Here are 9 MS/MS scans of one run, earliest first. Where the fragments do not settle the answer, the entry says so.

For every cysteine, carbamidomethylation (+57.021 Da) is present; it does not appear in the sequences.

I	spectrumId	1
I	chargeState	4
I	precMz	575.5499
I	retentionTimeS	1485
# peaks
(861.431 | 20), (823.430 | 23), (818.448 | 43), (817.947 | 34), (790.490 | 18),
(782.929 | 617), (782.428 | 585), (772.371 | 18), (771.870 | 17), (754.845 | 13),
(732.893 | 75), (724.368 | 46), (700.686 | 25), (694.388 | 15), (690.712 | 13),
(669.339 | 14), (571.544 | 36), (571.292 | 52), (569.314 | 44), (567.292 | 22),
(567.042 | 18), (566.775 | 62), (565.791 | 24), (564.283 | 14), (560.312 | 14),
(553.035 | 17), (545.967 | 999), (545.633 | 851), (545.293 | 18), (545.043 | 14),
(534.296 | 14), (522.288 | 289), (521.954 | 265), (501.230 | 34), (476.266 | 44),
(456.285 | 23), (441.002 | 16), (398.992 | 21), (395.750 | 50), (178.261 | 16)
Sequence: KAGAIHGDISQQQRTDAVEKF
Match confidence: 90%
Next best: none found
PTMs: none | Formula: C98H159N31O33 | Precursor error: -0.5 ppm | Species: Chlamydomonas reinhardtii | Order not fixed by the main ion series: G3-H6, G7-A17, V18-E19, K20-F21
Peaks accounted for: 522.288 y4, 861.431 y15²⁺, 700.686 y19³⁺, 724.368 y20³⁺, 669.339 b19³⁺, 571.292 precursor-NH3⁴⁺, 571.544 precursor-NH3⁴⁺ isotope

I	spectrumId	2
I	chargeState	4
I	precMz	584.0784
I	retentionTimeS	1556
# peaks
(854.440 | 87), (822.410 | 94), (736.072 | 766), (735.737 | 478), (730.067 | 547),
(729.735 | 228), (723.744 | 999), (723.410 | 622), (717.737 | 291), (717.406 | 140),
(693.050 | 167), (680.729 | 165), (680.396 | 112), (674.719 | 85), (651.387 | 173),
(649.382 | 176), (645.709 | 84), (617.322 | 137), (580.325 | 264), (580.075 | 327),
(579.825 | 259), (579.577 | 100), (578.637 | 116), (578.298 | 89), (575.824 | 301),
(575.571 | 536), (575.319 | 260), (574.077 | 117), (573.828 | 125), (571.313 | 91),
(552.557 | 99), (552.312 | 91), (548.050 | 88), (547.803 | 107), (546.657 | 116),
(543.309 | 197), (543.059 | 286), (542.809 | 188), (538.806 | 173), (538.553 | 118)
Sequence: KQLKKGANEATKTLNRGISEF
Match confidence: 90%
Next best: none found
PTMs: none | Formula: C101H173N31O32 | Precursor error: -0.8 ppm | Species: Chlamydomonas reinhardtii | Order not fixed by the main ion series: L3-K5, G6-K12, T13-L14, N15-I18
Peaks accounted for: 822.410 y7, 854.440 y16²⁺, 693.050 y19³⁺, 735.737 y20³⁺, 649.382 b12²⁺, 651.387 b18³⁺, 680.396 b19³⁺, 723.410 b20³⁺, 579.577 precursor-H2O⁴⁺, 579.825 precursor-NH3⁴⁺, 580.075 precursor-NH3⁴⁺ isotope, 580.325 precursor-NH3⁴⁺ 2nd isotope, 680.729 b19³⁺ isotope, 723.744 b20³⁺ isotope, 736.072 y20³⁺ isotope

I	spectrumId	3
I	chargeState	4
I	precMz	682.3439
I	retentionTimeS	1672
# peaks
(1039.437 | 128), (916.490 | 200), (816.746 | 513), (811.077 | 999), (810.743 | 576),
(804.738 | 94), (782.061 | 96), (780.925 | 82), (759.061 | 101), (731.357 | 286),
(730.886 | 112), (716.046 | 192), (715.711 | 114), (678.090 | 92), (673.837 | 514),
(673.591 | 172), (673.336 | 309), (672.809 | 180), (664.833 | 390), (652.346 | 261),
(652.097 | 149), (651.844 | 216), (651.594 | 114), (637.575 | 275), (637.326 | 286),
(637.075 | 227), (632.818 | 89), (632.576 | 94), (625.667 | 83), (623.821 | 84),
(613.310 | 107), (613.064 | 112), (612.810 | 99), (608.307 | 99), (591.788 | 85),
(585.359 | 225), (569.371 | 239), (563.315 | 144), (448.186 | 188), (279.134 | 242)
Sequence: SGRETISRVTGGMKVKADRDESSPY
Match confidence: 60%
Next best: something unlisted 40%
Peaks accounted for: 279.134 y2, 1039.437 y9, 730.886 b14²⁺, 563.315 b16³⁺, 715.711 b20³⁺, 816.746 b23³⁺, 678.090 precursor-NH3⁴⁺, 716.046 b20³⁺ isotope

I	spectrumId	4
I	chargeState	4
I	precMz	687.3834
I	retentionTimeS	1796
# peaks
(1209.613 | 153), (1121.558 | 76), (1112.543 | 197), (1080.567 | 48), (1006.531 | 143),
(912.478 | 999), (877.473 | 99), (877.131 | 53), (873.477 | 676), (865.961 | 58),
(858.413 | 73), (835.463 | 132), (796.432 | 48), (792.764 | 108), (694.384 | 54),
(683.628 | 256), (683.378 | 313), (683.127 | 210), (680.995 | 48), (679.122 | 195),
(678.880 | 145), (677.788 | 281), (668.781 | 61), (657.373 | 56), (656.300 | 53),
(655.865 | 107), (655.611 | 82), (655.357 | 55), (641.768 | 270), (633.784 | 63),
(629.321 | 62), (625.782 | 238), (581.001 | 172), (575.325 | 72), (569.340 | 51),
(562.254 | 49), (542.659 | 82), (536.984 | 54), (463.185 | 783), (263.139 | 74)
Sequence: KNKYGVRAVPIRKDDEVQVTRGAF
Match confidence: 90%
Next best: none found
PTMs: none | Formula: C121H200N38O35 | Precursor error: +0.2 ppm | Species: Chlamydomonas reinhardtii | Order not fixed by the main ion series: Y4-V9, P10-D14, E16-F24
Peaks accounted for: 1006.531 y9, 1121.558 y10, 865.961 y15²⁺, 792.764 y21³⁺, 835.463 y22³⁺, 873.477 y23³⁺, 655.357 y23⁴⁺, 542.659 b14³⁺, 581.001 b15³⁺, 683.127 precursor-NH3⁴⁺, 655.611 y23⁴⁺ isotope, 655.865 y23⁴⁺ 2nd isotope, 683.378 precursor-NH3⁴⁺ isotope, 683.628 precursor-NH3⁴⁺ 2nd isotope

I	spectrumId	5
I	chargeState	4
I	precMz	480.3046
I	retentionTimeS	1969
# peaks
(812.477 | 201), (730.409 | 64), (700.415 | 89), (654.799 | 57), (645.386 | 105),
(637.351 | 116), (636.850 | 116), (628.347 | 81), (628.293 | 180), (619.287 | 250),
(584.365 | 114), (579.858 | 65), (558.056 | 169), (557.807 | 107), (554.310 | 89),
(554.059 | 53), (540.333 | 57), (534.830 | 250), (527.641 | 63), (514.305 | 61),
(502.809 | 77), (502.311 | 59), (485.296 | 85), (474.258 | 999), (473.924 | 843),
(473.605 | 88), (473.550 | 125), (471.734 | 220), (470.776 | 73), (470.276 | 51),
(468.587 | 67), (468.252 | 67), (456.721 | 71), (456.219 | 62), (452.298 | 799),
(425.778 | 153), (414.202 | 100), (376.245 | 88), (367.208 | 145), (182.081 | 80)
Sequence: KKAVPNIVVGTPGRIKQL
Match confidence: 60%
Next best: something unlisted 40%
Peaks accounted for: 485.296 y9²⁺, 534.830 y10²⁺, 584.365 y11²⁺, 376.245 b7²⁺, 425.778 b8²⁺

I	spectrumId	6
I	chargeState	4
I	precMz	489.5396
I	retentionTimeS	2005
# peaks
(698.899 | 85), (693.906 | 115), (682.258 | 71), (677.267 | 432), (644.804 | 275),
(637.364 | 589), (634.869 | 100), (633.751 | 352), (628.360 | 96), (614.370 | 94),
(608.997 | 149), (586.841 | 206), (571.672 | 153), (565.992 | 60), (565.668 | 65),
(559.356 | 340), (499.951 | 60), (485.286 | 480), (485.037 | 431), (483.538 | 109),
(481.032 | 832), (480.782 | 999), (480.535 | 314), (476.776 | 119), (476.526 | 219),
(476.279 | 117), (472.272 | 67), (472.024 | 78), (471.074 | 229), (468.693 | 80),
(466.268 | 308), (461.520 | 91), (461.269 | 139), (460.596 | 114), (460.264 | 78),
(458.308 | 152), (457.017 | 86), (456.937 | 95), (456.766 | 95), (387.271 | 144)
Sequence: NKKPTLTSREIQTAVRL
Match confidence: 99%
Next best: none found
PTMs: none | Formula: C84H151N27O26 | Precursor error: -1.6 ppm | Species: Chlamydomonas reinhardtii | Order not fixed by the main ion series: K3-T5, S8-I11, V15-L17
Peaks accounted for: 387.271 y3, 458.308 y4, 559.356 y5, 586.841 y10²⁺, 637.364 y11²⁺, 693.906 y12²⁺, 571.672 y15³⁺, 614.370 y16³⁺, 634.869 b11²⁺, 698.899 b12²⁺, 466.268 b12³⁺, 499.951 b13³⁺, 628.360 y11-H2O²⁺, 485.037 precursor-H2O⁴⁺, 485.286 precursor-NH3⁴⁺

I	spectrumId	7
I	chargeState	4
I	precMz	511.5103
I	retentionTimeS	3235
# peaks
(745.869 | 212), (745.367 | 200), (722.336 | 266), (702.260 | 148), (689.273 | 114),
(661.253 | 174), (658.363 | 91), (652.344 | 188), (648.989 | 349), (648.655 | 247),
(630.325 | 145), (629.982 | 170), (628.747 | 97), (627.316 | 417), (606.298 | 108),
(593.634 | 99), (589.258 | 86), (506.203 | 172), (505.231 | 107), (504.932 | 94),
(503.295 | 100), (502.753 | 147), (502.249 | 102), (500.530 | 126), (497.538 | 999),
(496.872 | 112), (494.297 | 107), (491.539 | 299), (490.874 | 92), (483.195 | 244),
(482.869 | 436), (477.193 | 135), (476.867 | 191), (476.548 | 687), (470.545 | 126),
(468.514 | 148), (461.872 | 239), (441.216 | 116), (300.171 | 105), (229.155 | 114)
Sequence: VGLRDYQDEKADVIMKY
Match confidence: 90%
Next best: none found
PTMs: none | Formula: C90H143N23O29S | Precursor error: -1.1 ppm | Species: Chlamydomonas reinhardtii | Order not fixed by the main ion series: G2-Q7, D8-V13, M15-Y17
Peaks accounted for: 441.216 y3, 606.298 y10²⁺, 648.655 y16³⁺, 745.367 b13²⁺, 648.989 y16³⁺ isotope, 745.869 b13²⁺ isotope

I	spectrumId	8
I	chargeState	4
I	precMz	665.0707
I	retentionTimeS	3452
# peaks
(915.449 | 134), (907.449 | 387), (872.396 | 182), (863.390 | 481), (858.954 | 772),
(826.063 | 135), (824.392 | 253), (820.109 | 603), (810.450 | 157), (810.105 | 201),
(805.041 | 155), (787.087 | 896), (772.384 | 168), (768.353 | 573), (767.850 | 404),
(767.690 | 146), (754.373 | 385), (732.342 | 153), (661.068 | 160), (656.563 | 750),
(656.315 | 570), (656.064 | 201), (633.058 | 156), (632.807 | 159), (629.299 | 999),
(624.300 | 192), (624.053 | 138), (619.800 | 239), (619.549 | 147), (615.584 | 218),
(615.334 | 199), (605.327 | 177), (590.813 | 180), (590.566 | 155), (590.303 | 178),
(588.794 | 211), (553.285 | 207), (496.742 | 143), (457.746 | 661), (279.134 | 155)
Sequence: EVKATAGDTHLGGEDFDERLVNHF
Match confidence: 90%
Next best: none found
PTMs: none | Formula: C115H173N33O40 | Precursor error: +0.7 ppm | Order not fixed by the main ion series: V2-K3, A4-D8, T9-H10, G12-D15, F16-D17, E18-F24
Peaks accounted for: 457.746 y7²⁺, 588.794 y9²⁺, 767.850 y13²⁺, 824.392 y14²⁺, 629.299 y16³⁺, 767.690 y21³⁺, 632.807 y23⁴⁺, 772.384 b8, 872.396 b17²⁺, 754.373 b8-H2O, 496.742 b10-H2O²⁺, 553.285 b11-H2O²⁺, 732.342 b15-H2O²⁺, 863.390 b17-H2O²⁺, 633.058 y23⁴⁺ isotope, 768.353 y13²⁺ isotope

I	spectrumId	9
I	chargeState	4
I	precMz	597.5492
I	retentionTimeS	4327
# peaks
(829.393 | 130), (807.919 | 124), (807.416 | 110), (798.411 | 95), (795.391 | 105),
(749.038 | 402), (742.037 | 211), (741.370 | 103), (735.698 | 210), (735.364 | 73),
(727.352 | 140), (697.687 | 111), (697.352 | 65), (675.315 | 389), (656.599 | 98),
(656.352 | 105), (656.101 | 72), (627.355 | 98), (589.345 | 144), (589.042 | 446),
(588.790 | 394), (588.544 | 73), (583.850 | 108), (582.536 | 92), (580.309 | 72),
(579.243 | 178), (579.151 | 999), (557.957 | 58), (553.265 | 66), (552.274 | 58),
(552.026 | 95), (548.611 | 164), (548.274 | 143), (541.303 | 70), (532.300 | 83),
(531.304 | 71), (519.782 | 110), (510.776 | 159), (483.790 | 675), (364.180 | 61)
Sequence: AATGKGPLDNLADHLADPNHVNF
Match confidence: 60%
Next best: something unlisted 40%
Peaks accounted for: 727.352 y6, 364.180 y6²⁺, 675.315 y12²⁺, 749.038 y21³⁺, 519.782 b11²⁺, 741.370 b22³⁺, 510.776 b11-H2O²⁺

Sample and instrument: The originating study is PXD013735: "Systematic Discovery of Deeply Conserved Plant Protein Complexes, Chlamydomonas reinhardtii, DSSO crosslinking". Species: Chlamydomonas reinhardtii. Co-fractionation and crosslinking mass spectrometry to discover conserved protein complexes in Chlamydomonas reinhardtii. A native cell extract was separated by size exclusion chromatography. Each fraction was crosslinked with DSSO and digested with trypsin or chymotrypsin, and each digest was run twice. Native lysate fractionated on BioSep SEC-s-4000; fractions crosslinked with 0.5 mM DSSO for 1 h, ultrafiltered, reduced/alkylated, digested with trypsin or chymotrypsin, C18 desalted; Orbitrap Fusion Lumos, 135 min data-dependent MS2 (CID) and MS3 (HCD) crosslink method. Sample conditions: run type: fraction series; strain: UTEX 90; material: whole-cell native extract; treatment: DSSO crosslinking (0.5 mM, 1 hour); extract: size exclusion chromatography fraction of native extract; fraction: SEC fraction 15. Enzyme: chymotrypsin. Acquired on Orbitrap Fusion Lumos with CID.